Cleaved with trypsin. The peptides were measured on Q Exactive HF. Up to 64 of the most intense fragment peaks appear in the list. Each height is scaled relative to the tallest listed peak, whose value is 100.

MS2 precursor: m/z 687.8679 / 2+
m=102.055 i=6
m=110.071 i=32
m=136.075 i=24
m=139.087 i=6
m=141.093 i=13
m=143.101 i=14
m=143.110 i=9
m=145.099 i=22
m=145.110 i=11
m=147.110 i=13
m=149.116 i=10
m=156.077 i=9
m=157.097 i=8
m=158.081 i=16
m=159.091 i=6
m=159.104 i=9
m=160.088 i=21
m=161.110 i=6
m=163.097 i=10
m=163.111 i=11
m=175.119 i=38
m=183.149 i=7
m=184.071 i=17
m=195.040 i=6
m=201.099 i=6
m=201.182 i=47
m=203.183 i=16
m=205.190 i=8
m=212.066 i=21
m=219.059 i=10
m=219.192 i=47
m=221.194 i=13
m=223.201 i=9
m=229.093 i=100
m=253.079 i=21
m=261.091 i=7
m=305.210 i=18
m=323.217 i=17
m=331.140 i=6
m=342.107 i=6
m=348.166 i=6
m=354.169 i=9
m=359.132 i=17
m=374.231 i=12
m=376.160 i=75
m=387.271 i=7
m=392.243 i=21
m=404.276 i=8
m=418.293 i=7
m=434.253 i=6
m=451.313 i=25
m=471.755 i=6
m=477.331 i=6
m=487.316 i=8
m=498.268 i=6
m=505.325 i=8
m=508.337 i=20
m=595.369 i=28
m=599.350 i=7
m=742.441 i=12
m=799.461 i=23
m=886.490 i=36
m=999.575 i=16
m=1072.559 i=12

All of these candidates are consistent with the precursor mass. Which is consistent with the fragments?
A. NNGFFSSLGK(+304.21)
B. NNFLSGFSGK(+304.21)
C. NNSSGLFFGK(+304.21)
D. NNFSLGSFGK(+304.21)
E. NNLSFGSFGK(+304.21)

NNFLSGFSGK(+304.21) (B). Matched b and y ions by option: 3 for A, 9 for B, 3 for C, 7 for D and 5 for E.

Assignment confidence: almost certain, 99%
Peak identities: a2 at 201.099, b2-NH3 at 212.066, b2 at 229.093, whole tag at 305.210, a3 at 348.166, b3-NH3 at 359.132, b3 at 376.160, y1 at 451.313, y2 at 508.337, y3 at 595.369, y4 at 742.441, y5 at 799.461, y6 at 886.490, y7 at 999.575